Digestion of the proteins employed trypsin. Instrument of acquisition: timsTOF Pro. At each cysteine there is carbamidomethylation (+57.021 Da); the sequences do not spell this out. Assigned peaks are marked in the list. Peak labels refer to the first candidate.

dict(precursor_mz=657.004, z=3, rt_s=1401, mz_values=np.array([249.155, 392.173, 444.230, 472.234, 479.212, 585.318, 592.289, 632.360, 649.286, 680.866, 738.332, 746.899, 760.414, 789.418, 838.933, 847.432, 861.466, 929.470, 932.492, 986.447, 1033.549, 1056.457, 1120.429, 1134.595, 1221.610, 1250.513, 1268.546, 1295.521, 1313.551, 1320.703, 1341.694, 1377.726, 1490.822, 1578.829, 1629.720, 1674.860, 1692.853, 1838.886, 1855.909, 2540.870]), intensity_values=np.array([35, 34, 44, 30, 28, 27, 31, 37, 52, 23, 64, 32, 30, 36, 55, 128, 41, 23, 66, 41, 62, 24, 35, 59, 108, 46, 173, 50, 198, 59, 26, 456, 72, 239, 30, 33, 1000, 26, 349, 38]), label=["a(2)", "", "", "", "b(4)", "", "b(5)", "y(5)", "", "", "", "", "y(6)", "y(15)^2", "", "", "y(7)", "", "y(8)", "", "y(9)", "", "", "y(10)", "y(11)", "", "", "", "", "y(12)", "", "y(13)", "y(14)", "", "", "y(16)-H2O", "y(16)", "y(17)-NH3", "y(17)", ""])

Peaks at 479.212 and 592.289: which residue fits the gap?
Subtraction gives 113.077, which matches the residue mass of leucine or isoleucine (L/I) (113.084).

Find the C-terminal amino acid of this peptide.
That is lysine (K).

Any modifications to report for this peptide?
None.

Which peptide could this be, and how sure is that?
LYDSLGVSTTATQDEIKK (99%)

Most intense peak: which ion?
The peak at m/z 1692.853 is assigned to y(16), which represents the last 16 residues (DSLGVSTTATQDEIKK), charge 1+.

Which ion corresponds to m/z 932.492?
The identity of the m/z 932.492 peak is y(8): the last 8 residues (ATQDEIKK), charge 1+.